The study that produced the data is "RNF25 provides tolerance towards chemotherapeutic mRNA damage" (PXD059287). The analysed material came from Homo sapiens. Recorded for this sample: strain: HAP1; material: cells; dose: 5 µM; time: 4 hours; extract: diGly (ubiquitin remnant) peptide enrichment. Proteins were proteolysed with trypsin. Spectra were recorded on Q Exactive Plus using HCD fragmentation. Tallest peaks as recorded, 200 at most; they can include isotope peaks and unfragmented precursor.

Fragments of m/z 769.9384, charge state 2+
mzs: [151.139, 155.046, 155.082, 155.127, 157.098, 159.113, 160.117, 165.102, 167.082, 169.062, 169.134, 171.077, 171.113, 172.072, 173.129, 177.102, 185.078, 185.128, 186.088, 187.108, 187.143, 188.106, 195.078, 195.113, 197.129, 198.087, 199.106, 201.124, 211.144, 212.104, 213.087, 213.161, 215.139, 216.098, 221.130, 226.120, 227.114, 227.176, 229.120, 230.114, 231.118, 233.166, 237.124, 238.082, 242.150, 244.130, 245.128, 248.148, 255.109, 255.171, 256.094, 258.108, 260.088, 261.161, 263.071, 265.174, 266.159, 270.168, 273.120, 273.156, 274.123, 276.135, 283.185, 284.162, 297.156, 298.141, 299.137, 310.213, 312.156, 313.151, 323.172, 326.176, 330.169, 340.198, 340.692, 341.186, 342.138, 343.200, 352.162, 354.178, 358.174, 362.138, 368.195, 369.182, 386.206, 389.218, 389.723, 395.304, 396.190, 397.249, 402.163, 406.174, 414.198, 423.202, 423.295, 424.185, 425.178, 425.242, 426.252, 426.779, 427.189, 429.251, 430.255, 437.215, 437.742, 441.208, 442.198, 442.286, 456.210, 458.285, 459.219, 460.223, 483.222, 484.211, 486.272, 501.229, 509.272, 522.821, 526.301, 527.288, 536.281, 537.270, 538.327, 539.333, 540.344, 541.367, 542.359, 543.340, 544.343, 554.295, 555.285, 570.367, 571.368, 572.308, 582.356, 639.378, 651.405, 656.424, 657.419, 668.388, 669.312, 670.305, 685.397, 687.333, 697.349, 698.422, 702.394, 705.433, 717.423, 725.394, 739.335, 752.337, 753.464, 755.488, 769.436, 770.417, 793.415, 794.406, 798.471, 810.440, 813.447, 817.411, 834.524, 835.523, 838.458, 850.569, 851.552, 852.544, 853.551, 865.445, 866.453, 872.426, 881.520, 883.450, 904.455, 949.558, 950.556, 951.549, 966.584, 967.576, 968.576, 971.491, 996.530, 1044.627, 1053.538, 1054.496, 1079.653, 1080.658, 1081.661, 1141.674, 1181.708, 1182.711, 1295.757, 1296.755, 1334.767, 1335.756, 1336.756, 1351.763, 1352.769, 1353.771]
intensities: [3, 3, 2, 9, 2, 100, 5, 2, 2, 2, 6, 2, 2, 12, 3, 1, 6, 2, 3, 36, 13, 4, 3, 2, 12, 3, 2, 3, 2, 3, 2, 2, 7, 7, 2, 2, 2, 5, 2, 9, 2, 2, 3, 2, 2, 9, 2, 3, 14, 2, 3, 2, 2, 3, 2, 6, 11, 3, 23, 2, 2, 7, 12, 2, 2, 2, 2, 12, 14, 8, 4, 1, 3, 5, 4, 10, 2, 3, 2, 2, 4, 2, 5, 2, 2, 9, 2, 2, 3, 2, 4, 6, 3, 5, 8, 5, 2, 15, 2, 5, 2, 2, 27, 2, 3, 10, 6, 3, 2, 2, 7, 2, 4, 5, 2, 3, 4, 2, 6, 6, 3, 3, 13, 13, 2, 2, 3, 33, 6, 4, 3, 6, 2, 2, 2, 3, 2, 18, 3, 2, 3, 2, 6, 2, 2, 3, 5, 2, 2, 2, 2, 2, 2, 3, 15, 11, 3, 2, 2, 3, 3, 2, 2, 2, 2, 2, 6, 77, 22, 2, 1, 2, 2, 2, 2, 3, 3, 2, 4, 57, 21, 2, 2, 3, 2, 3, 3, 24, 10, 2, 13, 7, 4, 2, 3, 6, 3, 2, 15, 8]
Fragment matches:
* 159.113 = a2
* 852.544 = y7
* 967.576 = y8
* 187.108 = b2
* 543.340 = y4
* 430.255 = y3
* 1080.658 = y9
* 273.120 = GNT internal
* 853.551 = y7+i
* 968.576 = y8+i
* 656.424 = y5
* 1352.769 = y12
* 425.242 = IDPV internal
* 312.156 = DPV internal
* 255.109 = GNT-H2O internal
* 1181.708 = y10
* 187.143 = TI-CO internal
* 283.185 = y2
* 310.213 = PVI internal
* 197.129 = PV internal
* 172.072 = GN internal
* 266.159 = y2-NH3
* 441.208 = b5-H2O
* 1081.661 = y9+i
* 389.218 = LFQ internal
* 155.127 = y1
* 244.130 = b3
* 423.295 = PVIL internal
* 1353.771 = y12+i
* 216.098 = NT internal
* 459.219 = b5
* 276.135 = FQ internal
* 1182.711 = y10+i
* 215.139 = TI internal
* 169.134 = PV-CO internal
* 544.343 = y4+i
* 442.198 = b5-NH3
* 265.174 = y2-H2O
* 570.367 = PVILF internal
* 426.779 = y7^2
* 160.117 = a2+i
* 227.176 = IL internal
* 554.295 = b6-H2O
* 358.174 = b4
* 1295.757 = y11
* 639.378 = y11-H2O^2
* 261.161 = LF internal
* 555.285 = b6-NH3
* 698.422 = PVILFQ internal
* 950.556 = y8-NH3
* 198.087 = NT-H2O internal
* 1334.767 = y12-H2O
* 330.169 = TID internal
* 755.488 = y6
* 949.558 = y8-H2O
* 201.124 = ID-CO internal
* 670.305 = b7-NH3
* 687.333 = b7
* 226.120 = b3-H2O
* 274.123 = GNT internal+i
* 717.423 = y13-H2O^2
* 157.098 = VG internal
* 213.087 = DP internal
* 572.308 = b6
* 233.166 = LF-CO internal
* 582.356 = y10-H2O^2
* 883.450 = b9
* 865.445 = b9-H2O
* 1296.755 = y11+i
* 229.120 = ID internal
* 571.368 = PVILF internal+i
* 386.206 = GNTI internal
* 213.161 = VI internal
* 996.530 = b10
* 460.223 = b5+i
* 866.453 = b9-H2O+i
Rank 1: SVGNTIDPVILFQK[Label:13C(6)15N(2)], probability 99%
Modified residues: a heavy SILAC label on K14
Mass error: +1.8 ppm
Backbone bonds with an ion: 12 of 13
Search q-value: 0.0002
Protein: Microtubule-associated protein 1B (MAP1B, P46821)
Measured neutral mass: 1537.862 Da
Order not shown by the fragments: S1-V2